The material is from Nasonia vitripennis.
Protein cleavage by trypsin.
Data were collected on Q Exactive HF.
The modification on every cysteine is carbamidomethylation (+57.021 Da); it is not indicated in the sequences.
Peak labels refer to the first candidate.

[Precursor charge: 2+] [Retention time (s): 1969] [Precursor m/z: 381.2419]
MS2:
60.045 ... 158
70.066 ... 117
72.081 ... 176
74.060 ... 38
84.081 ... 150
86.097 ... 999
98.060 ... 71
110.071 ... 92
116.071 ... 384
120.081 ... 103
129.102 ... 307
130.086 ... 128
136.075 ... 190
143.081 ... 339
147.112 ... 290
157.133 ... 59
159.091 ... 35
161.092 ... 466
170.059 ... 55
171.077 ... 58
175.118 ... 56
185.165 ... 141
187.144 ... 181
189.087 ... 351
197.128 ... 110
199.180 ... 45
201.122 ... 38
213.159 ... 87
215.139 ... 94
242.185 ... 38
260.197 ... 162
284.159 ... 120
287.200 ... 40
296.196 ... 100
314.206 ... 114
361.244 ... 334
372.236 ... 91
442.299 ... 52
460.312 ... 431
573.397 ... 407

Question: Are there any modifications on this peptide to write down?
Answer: No, none to report.

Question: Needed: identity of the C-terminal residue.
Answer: It is lysine (K).

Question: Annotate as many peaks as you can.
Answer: 147.11 [y(1)] | 260.20 [y(2)] | 361.24 [y(3)] | 460.31 [y(4)] | 573.40 [y(5)] | 287.20 [y(5)^2] | 189.09 [b(2)] | 129.10 [y(1)-18] | 130.09 [y(1)-17] | 242.19 [y(2)-18] | 442.30 [y(4)-18] | 171.08 [b(2)-18] | 284.16 [b(3)-18] | 60.05 [a(1)] | 161.09 [a(2)] | 372.24 [precursor-18^2] | 185.17 [internal-IV-28] | 187.14 [internal-TI-28] | 197.13 [internal-TI-18] | 201.12 [internal-VT] | 213.16 [internal-IV] | 215.14 [internal-TI] | 296.20 [internal-TIV-18] | 314.21 [internal-TIV] | 72.08 [V immonium] | 74.06 [T immonium] | 84.08 [K-17 immonium] | 86.10 [L/I immonium]

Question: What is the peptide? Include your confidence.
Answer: STIVTLK
Probability correct: 0.99

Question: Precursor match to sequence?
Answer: Against the calculated m/z of 381.2420, the error is -0.3 ppm.

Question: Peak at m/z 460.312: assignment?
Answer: m/z 460.312 is labelled y(4), which refers to the last 4 residues (VTLK), charge 1+.

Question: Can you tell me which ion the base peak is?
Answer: It is L/I immonium at m/z 86.097: the immonium ion of leucine or isoleucine.

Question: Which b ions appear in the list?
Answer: b2.